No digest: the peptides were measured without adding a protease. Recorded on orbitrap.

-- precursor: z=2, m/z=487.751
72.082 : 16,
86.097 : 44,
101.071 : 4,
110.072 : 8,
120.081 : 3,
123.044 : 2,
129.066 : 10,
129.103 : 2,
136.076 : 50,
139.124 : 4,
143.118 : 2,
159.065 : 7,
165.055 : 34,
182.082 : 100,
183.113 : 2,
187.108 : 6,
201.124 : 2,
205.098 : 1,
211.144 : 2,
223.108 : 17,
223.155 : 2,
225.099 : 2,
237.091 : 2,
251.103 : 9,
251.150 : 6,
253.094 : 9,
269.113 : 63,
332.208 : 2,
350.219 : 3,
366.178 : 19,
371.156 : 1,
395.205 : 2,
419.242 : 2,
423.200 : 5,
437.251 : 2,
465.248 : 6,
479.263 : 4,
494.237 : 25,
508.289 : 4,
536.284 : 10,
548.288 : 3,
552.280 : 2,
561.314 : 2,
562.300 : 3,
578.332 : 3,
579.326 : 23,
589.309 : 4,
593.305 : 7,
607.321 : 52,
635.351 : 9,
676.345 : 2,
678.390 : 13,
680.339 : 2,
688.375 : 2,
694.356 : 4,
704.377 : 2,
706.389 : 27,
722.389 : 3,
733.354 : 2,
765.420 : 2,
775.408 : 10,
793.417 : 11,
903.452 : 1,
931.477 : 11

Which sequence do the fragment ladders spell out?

Since the precursor at m/z 487.751 has charge 2+, its neutral mass is 973.487 Da.

y-ion series, C-terminus onward, starting at 19.018 (water plus a proton):
y1 182.082: +163.064 = Y
y2 269.113: +87.031 = S
y? 733.354: +464.241 = residues left unassigned
y? 903.452: +170.098 = maybe A + V, or G + L/I; order not shown
Step from the last y ion to MH+: 71.04 = A

The b ladder begins at 1.007 (a proton) and is read from the N-terminus:
b? 129.066: +128.059 = maybe Q, or A + G; order not shown
b? 494.237: +365.171 = residues left unassigned
b? 607.321: +113.084 = L/I
b? 706.389: +99.068 = V
b? 793.417: +87.028 = S
(MH+ - H2O) less the final b ion: 163.07 = Y

Between the cleavages of b 129.066 and y 903.452, by the precursor mass: 57.02 = G
Between the cleavages of b 129.066 and y 733.354, by the precursor mass: 113.08 = L/I
Between the cleavages of b 494.237 and y 733.354, by the precursor mass: 252.09 = maybe D + H; order not shown

Together the steps give AGL(252.09 Da)LVSY, with each open stretch written as its mass. L = Leu or Ile.

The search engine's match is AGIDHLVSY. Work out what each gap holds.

252.09: DH, 252.086 by calculation
Peptide mass: 973.487 Da (calculated).

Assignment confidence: 99%
Fragment matches: imm. V 72.082, imm. L/I 86.097, a(2) 101.071, imm. H 110.072, b(2) 129.066, imm. Y 136.076, y(1) 182.082, int. VS 187.108, int. HL-CO 223.155, int. DH-CO 225.099, y(2)-H2O 251.103, int. HL 251.150, int. DH 253.094, y(2) 269.113, int. HLV 350.219, int. IDH 366.178, int. GIDH 423.200, int. HLVS 437.251, int. DHLV 465.248, int. IDHL 479.263, b(5) 494.237, a(6) 579.326, b(6)-H2O 589.309, b(6) 607.321, a(7) 678.390, b(7)-H2O 688.375, b(7) 706.389, y(6) 733.354, b(8)-H2O 775.408, b(8) 793.417, y(8) 903.452